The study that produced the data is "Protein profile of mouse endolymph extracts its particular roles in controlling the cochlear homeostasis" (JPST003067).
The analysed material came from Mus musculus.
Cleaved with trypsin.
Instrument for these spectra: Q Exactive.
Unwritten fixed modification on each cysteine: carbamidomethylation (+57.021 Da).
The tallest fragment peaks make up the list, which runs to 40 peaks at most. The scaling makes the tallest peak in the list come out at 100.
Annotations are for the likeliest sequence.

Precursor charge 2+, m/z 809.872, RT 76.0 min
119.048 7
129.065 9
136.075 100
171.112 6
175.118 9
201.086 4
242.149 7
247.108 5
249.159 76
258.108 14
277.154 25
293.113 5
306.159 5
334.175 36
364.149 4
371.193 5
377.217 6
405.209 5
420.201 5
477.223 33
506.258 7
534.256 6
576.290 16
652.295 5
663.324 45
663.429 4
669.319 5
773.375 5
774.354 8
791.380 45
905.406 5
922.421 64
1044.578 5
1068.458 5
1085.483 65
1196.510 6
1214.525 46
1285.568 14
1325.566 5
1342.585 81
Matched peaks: internal GA 129.07; imm. Y 136.08; internal LG 171.11; y1 175.12; internal AE 201.09; internal LGA 242.15; a2 249.16; internal GAE 258.11; b2 277.15; internal EY 293.11; y2 306.16; b3 334.18; internal AEY 364.15; internal LGAE 371.19; a4 377.22; b4 405.21; y3 420.20; y4 477.22; a5 506.26; b5 534.26; y5 576.29; y6 663.32; y7-H2O 773.38; y7-NH3 774.35; y7 791.38; y8 922.42; y9-NH3 1068.46; y9 1085.48; y10-H2O 1196.51; y10 1214.53; y11 1285.57; y12-NH3 1325.57; y12 1342.59
Peptide: YLGAEYMQSVGNMR - 0.99
Modifications: none
Elemental formula: C69H107N19O22S2
Intensity explained: 96%
Backbone bonds with an ion: 12 of 13
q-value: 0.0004
Protein: Serotransferrin (Tf, Q921I1)
Residues: 668-681
Species: Mus musculus
Observed mass: 1617.729 Da
Residues whose order the peaks leave open: Y1-L2